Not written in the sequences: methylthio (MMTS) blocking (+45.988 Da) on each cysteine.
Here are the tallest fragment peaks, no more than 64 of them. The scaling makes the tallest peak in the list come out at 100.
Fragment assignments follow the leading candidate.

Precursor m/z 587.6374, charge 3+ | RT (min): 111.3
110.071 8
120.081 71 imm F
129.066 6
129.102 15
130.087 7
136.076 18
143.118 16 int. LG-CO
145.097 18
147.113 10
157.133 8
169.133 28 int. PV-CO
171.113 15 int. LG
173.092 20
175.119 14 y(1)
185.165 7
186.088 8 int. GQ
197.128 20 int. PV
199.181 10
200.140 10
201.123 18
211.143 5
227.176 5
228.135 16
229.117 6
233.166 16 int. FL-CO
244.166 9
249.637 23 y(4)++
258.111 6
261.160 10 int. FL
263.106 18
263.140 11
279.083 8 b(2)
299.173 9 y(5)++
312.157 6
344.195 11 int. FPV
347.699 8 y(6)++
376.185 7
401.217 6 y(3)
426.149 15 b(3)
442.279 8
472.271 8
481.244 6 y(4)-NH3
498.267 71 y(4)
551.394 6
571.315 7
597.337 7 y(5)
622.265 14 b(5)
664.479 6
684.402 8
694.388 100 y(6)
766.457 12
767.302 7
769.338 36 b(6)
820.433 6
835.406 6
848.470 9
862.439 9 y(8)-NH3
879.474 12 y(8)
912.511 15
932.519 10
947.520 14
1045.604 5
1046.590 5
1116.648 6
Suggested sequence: M(ox)MFPVFLGQPVPPER 0.55; alternatively MM(ox)FPVFLGQPVPPER 0.40
Localization is not certain.
Protein: glutathione transferase (Gstt3, A0A8I6GKZ0)
Species: Rattus norvegicus

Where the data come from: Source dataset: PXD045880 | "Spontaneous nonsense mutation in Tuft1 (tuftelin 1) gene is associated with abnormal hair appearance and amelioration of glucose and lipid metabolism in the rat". Source species: Rattus norvegicus. Conditions of this sample: strain: BXH6 recombinant inbred; material: liver; genotype: Tuft1 nonsense mutant. Cleaved with trypsin. Fragmentation: HCD; instrument: Orbitrap Exploris 480.